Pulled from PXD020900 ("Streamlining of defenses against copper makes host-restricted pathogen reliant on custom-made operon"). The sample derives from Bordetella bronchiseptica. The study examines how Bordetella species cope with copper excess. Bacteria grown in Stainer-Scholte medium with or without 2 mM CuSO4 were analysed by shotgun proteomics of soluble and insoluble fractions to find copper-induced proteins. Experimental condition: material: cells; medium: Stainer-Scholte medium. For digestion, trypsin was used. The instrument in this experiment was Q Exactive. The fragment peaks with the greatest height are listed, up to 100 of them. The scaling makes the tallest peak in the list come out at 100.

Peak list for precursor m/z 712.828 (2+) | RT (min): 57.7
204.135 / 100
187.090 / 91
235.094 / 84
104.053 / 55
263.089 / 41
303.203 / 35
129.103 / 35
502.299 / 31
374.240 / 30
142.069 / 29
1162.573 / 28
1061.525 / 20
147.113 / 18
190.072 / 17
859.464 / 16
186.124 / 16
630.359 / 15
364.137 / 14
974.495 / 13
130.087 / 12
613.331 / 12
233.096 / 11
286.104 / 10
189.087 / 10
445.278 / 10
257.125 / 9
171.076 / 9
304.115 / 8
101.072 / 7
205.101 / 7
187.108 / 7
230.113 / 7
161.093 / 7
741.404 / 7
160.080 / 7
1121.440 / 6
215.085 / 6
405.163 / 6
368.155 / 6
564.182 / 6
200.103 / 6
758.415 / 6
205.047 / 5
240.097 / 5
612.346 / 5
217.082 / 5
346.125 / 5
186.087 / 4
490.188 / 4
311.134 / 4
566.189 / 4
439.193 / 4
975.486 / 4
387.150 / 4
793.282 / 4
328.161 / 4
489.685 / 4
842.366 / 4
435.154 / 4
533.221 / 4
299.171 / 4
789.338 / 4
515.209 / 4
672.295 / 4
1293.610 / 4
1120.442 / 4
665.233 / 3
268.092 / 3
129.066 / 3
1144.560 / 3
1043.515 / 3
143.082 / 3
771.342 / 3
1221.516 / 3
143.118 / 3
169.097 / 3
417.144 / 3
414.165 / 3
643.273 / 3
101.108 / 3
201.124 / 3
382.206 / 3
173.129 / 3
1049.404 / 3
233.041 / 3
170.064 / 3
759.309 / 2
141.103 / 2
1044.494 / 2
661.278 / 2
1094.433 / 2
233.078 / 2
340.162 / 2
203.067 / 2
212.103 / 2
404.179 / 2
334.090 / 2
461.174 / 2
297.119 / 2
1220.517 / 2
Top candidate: MMTSDTQQGAAVGK
Certainty: very strong, 99%
Next best: n/a
PTMs: none
Monoisotopic mass: 1423.6435 Da
Explained intensity: 71%
Bond coverage: 13 of 13
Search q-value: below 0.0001
Source protein: Receptor family ligand-binding protein (L490_1822, A0ABR4RCL6)
Measured neutral mass: 1423.641 Da
Residues the ladder does not order: none
Ion assignments: y1 +K at 147.11 | y2 +G at 204.14 | y3 +V at 303.20 | y4 +A at 374.24 | y5 +A at 445.28 | y6 +G at 502.30 | y7 +Q at 630.36 | y8 +Q at 758.42 | y9 +T at 859.46 | y10 +D at 974.50 | y11 +S at 1061.53 | y12 +T at 1162.57 | y13 +M at 1293.61 | b2 +MM at 263.09 | b3 +T at 364.14 | b12 at 1221.52 | y1-H2O at 129.10 | y1-NH3 at 130.09 | y2-H2O at 186.12 | y2-NH3 at 187.11 | y7-NH3 at 613.33 | y11-H2O at 1043.52 | y11-NH3 at 1044.49 | y12-H2O at 1144.56 | b3-H2O at 346.13 | a2 at 235.09 | int(GA) at 129.07 | int(AA) at 143.08 | int(TS-CO) at 161.09 | int(TS-H2O) at 171.08 | int(QG) at 186.09 | int(TS) at 189.09 | int(GAA) at 200.10 | int(SD) at 203.07 | int(MT-CO) at 205.10 | int(TQ-H2O) at 212.10 | int(MT-H2O) at 215.09 | int(DT) at 217.08 | int(TQ) at 230.11 | int(MT) at 233.10 | int(QQ) at 257.13 | int(TSD-H2O) at 286.10 | int(GAAV) at 299.17 | int(TSD) at 304.12 | int(QGAA) at 328.16 | int(TSDT) at 405.16 | int(MTSD) at 435.15 | Imm-Q at 101.07 | Imm-K at 101.11 | Imm-M at 104.05